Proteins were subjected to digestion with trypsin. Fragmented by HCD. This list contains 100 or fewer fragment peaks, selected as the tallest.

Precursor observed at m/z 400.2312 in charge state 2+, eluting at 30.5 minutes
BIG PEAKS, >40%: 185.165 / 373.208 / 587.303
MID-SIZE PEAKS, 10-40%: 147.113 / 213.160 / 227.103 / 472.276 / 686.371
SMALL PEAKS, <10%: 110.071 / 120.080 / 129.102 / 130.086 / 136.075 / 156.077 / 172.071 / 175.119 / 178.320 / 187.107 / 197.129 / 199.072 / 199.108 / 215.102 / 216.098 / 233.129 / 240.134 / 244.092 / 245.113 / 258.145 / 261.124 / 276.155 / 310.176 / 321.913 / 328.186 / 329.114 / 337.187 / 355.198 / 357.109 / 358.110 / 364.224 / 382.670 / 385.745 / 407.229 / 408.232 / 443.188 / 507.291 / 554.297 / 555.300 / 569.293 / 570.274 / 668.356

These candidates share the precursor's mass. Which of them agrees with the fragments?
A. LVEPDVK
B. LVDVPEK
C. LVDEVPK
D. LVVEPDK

Select B (LVDVPEK). Matched b and y fragment ions: 4 for A, 8 for B, 6 for C and 4 for D.

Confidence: 99%
Assigned peaks: {"y1-H2O": 129.102, "y1-NH3": 130.086, "y1": 147.113, "a2": 185.165, "internal VD-CO": 187.107, "internal VP": 197.129, "internal PE-CO": 199.108, "b2": 213.160, "internal VD": 215.102, "internal PE": 227.103, "y2-H2O": 258.145, "y2": 276.155, "b3-H2O": 310.176, "b3": 328.186, "y3-H2O": 355.198, "y3": 373.208, "y4": 472.276, "y5-H2O": 569.293, "y5-NH3": 570.274, "y5": 587.303, "y6-H2O": 668.356, "y6": 686.371}